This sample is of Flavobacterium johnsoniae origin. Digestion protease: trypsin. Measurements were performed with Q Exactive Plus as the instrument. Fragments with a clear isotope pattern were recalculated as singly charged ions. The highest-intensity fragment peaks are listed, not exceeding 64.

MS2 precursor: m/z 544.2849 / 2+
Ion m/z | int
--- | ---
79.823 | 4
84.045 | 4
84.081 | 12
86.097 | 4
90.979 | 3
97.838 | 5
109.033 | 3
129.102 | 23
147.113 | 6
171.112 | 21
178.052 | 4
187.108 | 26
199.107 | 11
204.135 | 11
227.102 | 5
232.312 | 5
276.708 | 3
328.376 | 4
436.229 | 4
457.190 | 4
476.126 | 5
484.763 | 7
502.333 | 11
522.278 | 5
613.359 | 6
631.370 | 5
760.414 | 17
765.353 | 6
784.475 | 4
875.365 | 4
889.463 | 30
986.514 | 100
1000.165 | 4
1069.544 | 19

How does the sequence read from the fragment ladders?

At charge 2+, a precursor m/z of 544.2849 gives a neutral mass of 1086.555 Da.

y ladder, starting at 19.018 for water plus a proton, read from the C-terminus:
y1 147.113: +128.095 = K
y2 204.135: +57.022 = G
y? 502.333: +298.198 = a stretch that the mass alone does not identify
y? 631.370: +129.037 = E
y? 760.414: +129.044 = E
y? 889.463: +129.049 = E
y? 986.514: +97.051 = P
Interval from the last y ion to the full peptide (MH+): 101.05 = T

b ions, from the N-terminus, starting at a proton (1.007):
b2 199.107: +198.100 = possibly P + T (order not shown)
b4 457.190: +258.083 = a gap consistent with E + E

Putting the steps together: TPEEE[gap 298.198]GK. This is not a full sequence.

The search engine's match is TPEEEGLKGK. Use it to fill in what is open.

298.198 = GLK (calculated 298.200)
Peptide mass: 1086.556 Da (calculated).

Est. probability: 99%
Ion assignments:
ion	m/z
immonium E-H2O	84.05
immonium K-NH3	84.08
immonium L/I	86.10
y1-H2O	129.10
y1	147.11
a2	171.11
y2-NH3	187.11
b2	199.11
y2	204.14
int. PE	227.10
y8-H2O++	436.23
b4	457.19
y9-H2O++	484.76
y5	502.33
y6-H2O	613.36
y6	631.37
y7	760.41
y8	889.46
y9	986.51